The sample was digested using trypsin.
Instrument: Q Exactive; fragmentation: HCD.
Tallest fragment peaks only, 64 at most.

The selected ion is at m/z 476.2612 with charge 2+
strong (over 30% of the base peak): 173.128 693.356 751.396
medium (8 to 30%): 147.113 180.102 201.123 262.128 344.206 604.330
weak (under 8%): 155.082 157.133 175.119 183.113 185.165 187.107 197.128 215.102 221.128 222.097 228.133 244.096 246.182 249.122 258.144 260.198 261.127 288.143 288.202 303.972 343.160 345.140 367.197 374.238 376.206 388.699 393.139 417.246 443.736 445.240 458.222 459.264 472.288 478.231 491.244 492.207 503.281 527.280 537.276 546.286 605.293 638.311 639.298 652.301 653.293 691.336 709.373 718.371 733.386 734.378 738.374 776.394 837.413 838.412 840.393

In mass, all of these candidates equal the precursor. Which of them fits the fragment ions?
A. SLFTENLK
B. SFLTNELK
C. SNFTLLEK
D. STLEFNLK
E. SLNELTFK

Choice A (SLFTENLK).

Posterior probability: 99%
Peak labels:
* 147.113 = y1
* 173.128 = a2
* 183.113 = b2-H2O
* 201.123 = b2
* 221.128 = FT-CO internal
* 228.133 = NL internal
* 249.122 = FT internal
* 260.198 = y2
* 345.140 = TEN internal
* 367.197 = y6-H2O^2
* 374.238 = y3
* 376.206 = y6^2
* 458.222 = TENL internal
* 492.207 = FTEN internal
* 503.281 = y4
* 604.330 = y5
* 733.386 = y6-H2O
* 734.378 = y6-NH3
* 751.396 = y6
Looks chimeric with: LM(ox)FEELR, 2+, precursor 477.24. Ions: y1 175.119, b2 261.127, y2 288.202, y3 417.246, y4 546.286, y5 693.356, y6 840.393